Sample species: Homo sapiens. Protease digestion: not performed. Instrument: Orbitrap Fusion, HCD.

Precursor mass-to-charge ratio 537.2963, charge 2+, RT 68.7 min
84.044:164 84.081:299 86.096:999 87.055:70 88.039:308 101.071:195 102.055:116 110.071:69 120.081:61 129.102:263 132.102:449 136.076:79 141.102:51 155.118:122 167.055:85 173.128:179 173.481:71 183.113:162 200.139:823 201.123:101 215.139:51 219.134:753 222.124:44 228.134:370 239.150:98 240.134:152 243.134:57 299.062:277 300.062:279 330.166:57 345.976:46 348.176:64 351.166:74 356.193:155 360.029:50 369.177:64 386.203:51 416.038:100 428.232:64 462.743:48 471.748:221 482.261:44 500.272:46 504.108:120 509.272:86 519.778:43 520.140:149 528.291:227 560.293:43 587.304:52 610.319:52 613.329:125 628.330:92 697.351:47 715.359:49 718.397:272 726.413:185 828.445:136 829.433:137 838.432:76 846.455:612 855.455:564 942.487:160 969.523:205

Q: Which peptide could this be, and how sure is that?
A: NLQKELESL (prob. 0.99)

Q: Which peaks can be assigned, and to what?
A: 84.044 immonium E-18, 84.081 immonium K-17, 86.096 immonium L/I, 87.055 a1, 101.071 immonium Q, 102.055 immonium E, 132.102 y1, 200.139 a2, 201.123 y2-18, 215.139 int(EL-28), 219.134 y2, 228.134 b2, 243.134 int(EL), 330.166 y3-18, 348.176 y3, 356.193 b3, 386.203 int(QKE), 428.232 b7^2, 462.743 b8-18^2, 471.748 b8^2, 500.272 int(KELE), 528.291 precursor-18^2, 613.329 b5, 718.397 y6, 726.413 b6, 828.445 y7-18, 829.433 y7-17, 838.432 b7-17, 846.455 y7, 855.455 b7, 942.487 b8

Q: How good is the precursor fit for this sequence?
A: The deviation from the calculated m/z of 537.2955 is +1.5 ppm.

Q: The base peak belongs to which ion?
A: The ion immonium L/I accounts for m/z 86.096: the immonium ion of leucine or isoleucine.

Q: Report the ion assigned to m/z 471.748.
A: m/z 471.748 = b8^2; the first 8 residues (NLQKELES), charge 2+.

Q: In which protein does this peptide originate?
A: Ski-like protein (SKIL, P12757), residues 577 to 585.